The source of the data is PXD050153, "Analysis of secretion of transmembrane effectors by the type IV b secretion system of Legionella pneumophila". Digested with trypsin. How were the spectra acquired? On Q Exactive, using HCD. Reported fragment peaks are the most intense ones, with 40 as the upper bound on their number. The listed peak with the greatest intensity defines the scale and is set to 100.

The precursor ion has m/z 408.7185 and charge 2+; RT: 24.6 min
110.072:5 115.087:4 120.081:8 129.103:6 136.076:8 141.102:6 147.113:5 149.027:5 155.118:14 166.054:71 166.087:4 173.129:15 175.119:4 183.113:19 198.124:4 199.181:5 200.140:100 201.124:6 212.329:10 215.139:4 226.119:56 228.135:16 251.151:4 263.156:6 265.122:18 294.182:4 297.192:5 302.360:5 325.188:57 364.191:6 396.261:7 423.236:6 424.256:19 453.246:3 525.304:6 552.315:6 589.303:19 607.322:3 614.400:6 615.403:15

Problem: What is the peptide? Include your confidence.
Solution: NLPQVVM[Oxidation]
Conf.: 98%

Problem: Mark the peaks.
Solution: 200.14 a2, 166.05 y1, 325.19 b3, 226.12 int PQ, 424.26 int PQVV, 589.30 y5, 265.12 y2, 228.14 b2, 552.32 b5, 525.30 y5-64, 364.19 y3, 201.12 y2-64, 297.19 a3, 198.12 int PQ-28, 453.25 b4